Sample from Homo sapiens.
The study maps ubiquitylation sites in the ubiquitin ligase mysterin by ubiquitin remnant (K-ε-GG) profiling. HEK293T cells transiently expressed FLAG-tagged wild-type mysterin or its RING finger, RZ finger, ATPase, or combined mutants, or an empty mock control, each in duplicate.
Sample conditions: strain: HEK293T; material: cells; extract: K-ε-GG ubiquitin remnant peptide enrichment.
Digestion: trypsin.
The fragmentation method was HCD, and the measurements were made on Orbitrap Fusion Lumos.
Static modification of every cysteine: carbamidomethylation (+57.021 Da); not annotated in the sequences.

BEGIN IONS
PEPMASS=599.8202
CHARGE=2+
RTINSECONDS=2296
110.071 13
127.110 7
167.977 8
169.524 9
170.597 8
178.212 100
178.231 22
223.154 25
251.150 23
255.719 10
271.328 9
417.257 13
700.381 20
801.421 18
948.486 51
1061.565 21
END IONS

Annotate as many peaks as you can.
{"y2": 417.257, "y5": 700.381, "y6": 801.421, "y7": 948.486, "y8": 1061.565, "b2": 251.150, "a2": 223.154, "H immonium": 110.071}

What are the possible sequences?
HLFTPADK(gg)R (prob. 99%)

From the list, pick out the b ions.
b2.

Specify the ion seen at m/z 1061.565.
The peak at m/z 1061.565 is assigned to y8, which represents the last 8 residues (LFTPADKR), charge 1+.

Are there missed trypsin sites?
Zero missed sites.